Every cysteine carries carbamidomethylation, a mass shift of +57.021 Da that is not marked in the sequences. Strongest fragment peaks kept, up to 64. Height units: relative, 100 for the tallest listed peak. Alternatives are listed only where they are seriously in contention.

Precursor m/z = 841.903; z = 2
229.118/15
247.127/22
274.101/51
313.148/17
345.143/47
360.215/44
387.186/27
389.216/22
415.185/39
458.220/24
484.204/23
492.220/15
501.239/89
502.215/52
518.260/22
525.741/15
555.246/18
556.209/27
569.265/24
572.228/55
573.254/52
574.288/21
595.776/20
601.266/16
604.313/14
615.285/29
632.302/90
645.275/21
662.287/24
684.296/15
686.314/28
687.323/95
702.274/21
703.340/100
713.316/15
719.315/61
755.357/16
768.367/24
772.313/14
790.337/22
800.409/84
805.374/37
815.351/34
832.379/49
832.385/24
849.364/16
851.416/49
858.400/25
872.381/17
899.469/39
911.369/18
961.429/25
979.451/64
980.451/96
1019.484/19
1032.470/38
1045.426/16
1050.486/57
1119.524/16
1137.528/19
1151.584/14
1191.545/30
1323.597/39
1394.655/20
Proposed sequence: FIQENAEFASADLDL (confidence 99%)
PTMs: none | Chemical formula: C75H111N17O27 | Theoretical neutral mass: 1681.7835 Da | Share of listed intensity explained: 52% | From protein: DNA topoisomerase 4 subunit B (parE, O54479) | Residues: 681-695 | Taxon: Caulobacter vibrioides | Observed mass: 1681.791 Da | Residues whose order the peaks leave open: F1-Q3, A11-D12, D14-L15
Fragment annotation:
ion	m/z
y2	247.13
y3	360.22
y8	851.42
y9	980.45
b3	389.22
b4	518.26
b5	632.30
b6	703.34
b7	832.39
b8	979.45
b9	1050.49
b10	1137.53
b12	1323.60
y2-H2O	229.12
b4-NH3	501.24
b5-NH3	615.29
b6-NH3	686.31
b7-NH3	815.35
b8-H2O	961.43
b9-H2O	1032.47
b10-H2O	1119.52
b11-NH3	1191.55
a5	604.31
SAD internal	274.10
ASAD internal	345.14
SADL internal	387.19
ADLD internal	415.19

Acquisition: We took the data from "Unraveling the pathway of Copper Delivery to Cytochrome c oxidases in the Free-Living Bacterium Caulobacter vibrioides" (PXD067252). The biological source of the sample is Caulobacter vibrioides NA1000. The sample: strain: NA1000; material: whole cells. The digest was prepared with trypsin. Tandem mass spectra were obtained on timsTOF Pro.